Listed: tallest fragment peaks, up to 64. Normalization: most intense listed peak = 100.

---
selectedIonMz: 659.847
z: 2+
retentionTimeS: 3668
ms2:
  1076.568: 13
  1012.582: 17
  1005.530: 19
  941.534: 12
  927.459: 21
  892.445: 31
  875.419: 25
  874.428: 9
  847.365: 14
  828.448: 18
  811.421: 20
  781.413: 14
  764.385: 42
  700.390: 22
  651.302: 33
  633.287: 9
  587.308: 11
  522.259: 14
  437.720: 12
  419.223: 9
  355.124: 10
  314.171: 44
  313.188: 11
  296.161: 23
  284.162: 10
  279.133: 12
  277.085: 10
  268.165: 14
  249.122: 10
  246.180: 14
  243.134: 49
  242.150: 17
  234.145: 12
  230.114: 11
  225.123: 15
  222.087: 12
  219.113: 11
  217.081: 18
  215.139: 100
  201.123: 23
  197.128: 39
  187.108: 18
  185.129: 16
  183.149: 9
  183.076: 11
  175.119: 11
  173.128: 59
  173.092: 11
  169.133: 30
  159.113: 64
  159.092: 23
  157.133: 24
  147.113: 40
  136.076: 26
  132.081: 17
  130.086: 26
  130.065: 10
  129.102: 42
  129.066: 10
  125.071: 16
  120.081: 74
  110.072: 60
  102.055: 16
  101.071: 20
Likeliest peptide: ELALQIEM[Oxidation]EVK
ID confidence: high, 99%
Formula: C57H99N13O20S | Calculated mass: 1317.6850 Da | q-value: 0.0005 | Protein match: RNA helicase (Dmel\CG7878, Q7K4L8) | Taxon: Drosophila melanogaster
Fragment ions:
101.071 → imm. Q
102.055 → a(1)
129.102 → y(1)-H2O
130.086 → y(1)-NH3
147.113 → y(1)
215.139 → a(2)
225.123 → b(2)-H2O
243.134 → b(2)
246.180 → y(2)
296.161 → b(3)-H2O
313.188 → int. ALQ
314.171 → b(3)
437.720 → y(7)-H2O 2+
522.259 → y(4)
587.308 → y(5)-CH4SO
633.287 → y(5)-H2O
651.302 → y(5)
700.390 → y(6)-CH4SO
764.385 → y(6)
828.448 → y(7)-CH4SO
874.428 → y(7)-H2O
875.419 → y(7)-NH3
892.445 → y(7)
941.534 → y(8)-CH4SO
1005.530 → y(8)
1076.568 → y(9)

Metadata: The biological source of the sample is Drosophila melanogaster. The proteins had been digested by trypsin. Data were collected with HCD fragmentation on Q Exactive.